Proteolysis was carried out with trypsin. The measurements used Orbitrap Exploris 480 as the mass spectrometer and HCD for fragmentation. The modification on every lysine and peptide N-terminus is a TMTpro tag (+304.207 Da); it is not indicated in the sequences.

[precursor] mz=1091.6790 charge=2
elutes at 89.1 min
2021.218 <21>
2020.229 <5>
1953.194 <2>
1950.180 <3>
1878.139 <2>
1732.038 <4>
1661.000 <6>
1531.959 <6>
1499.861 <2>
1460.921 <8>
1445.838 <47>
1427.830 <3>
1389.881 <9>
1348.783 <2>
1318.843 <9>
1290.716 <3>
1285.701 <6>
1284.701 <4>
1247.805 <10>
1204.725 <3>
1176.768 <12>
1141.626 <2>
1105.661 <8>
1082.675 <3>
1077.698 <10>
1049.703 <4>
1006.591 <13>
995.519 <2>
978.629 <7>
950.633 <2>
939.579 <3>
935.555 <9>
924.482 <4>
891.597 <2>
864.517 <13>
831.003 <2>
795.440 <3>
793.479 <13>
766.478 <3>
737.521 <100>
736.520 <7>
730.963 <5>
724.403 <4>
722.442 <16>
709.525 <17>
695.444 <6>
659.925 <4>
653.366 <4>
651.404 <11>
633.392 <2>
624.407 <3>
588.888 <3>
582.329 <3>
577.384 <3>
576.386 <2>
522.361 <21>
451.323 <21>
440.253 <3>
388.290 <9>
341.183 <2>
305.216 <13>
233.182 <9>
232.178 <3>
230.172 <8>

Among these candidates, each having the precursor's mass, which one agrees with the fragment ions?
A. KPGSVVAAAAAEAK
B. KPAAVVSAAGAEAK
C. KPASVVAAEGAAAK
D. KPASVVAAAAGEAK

A
b and y ions matched in the spectrum: 30 for A, 14 for B, 8 for C and 11 for D.

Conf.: firm
Peak annotations:
mz,ion
305.216,cleaved tag
341.183,internal-PGSV
440.253,internal-PGSVV
451.323,y1+
522.361,y2+
624.407,b7++
633.392,y3-H2O+
651.404,y3+
659.925,b8++
695.444,b9++
709.525,a1+
722.442,y4+
730.963,b10++
737.521,b1+
766.478,b11++
793.479,y5+
831.003,b12++
864.517,y6+
891.597,b3+
935.555,y7+
950.633,a4+
978.629,b4+
1006.591,y8+
1049.703,a5+
1077.698,b5+
1082.675,parent-H2O++
1105.661,y9+
1176.768,b6+
1204.725,y10+
1247.805,b7+
1318.843,b8+
1348.783,y12+
1389.881,b9+
1427.830,y13-H2O+
1445.838,y13+
1460.921,b10+
1531.959,b11+
1661.000,b12+
1732.038,b13+